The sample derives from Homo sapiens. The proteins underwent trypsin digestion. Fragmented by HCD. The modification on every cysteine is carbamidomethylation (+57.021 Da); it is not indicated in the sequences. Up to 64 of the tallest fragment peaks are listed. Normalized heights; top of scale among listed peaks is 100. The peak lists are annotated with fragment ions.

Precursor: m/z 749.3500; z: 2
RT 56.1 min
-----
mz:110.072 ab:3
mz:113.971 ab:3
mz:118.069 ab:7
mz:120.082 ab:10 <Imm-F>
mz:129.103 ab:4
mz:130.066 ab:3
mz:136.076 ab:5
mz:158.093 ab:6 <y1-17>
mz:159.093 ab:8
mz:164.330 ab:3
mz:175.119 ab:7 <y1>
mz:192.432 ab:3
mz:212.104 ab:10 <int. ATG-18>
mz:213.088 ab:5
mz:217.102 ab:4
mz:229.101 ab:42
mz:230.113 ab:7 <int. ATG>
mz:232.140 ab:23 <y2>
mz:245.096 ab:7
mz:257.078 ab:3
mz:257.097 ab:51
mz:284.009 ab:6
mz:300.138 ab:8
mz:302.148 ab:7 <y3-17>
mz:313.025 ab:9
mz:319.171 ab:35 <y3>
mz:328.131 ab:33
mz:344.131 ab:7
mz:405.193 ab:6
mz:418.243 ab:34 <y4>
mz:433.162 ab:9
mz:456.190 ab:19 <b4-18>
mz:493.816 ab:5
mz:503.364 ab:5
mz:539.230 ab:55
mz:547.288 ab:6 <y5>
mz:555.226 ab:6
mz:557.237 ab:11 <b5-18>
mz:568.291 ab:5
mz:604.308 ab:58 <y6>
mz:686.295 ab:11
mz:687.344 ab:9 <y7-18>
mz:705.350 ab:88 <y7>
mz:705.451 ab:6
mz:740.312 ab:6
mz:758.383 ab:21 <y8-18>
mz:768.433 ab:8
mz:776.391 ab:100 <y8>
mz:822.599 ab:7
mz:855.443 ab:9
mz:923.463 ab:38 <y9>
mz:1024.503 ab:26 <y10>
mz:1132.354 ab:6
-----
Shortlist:
1) CLAQ[Deamidated]TFATGEVSGR (fair)
2) CLAQTFATGEVSGR picked at isotope +1 (speculative)
A deamidated peptide is hard to tell from a heavier isotope of the unmodified one.
Protein match: Phenylethanolamine N-methyltransferase (PNMT, P11086)
Protein positions: 60-73
Observed mass: 1496.685 Da